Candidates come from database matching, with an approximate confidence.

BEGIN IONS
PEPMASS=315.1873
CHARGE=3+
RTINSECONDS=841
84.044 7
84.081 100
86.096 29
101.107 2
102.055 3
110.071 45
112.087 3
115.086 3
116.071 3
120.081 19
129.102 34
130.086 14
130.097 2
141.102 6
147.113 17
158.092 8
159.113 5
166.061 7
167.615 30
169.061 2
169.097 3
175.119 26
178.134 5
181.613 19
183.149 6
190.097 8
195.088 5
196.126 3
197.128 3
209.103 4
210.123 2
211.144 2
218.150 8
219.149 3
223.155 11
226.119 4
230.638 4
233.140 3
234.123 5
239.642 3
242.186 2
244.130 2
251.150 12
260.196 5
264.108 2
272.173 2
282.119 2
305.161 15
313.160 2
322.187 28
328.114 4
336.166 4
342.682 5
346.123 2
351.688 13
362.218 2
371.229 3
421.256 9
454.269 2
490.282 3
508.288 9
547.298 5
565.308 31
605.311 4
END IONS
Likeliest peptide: KLHGSVFR - almost certain
Modifications: none
Formula: C43H70N14O10
Matched intensity: 66%
Protein: Splicing factor SF2 (SF2, S8FCU4)
Protein's organism: Toxoplasma gondii
What each peak is:
K-NH3 immonium 84.081
L/I immonium 86.096
a1 101.107
H immonium 110.071
R-NH3 immonium 112.087
F immonium 120.081
y1-NH3 158.092
y1 175.119
b3-NH3^2 181.613
internal-HG 195.088
b4-NH3^2 210.123
internal-LH-CO 223.155
internal-GSV-H2O 226.119
b2 242.186
internal-GSV 244.130
internal-LH 251.150
internal-HGS-H2O 264.108
internal-HGS 282.119
y2-NH3 305.161
y2 322.187
y6-H2O^2 342.682
y6^2 351.688
b3-NH3 362.218
y3 421.256
y4-H2O 490.282
y4 508.288
y5-H2O 547.298
y5 565.308

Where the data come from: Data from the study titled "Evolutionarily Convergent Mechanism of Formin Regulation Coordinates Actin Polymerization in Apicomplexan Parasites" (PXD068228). The sample analysed here came from Toxoplasma gondii ME49. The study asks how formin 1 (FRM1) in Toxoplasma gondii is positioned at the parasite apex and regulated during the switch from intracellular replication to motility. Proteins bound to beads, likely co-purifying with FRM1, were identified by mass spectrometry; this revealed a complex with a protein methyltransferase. Recorded for this sample: strain: ME49; extract: in-gel tryptic digest. Peptides were generated by digestion with trypsin. Mass spectrometer used: Orbitrap Eclipse.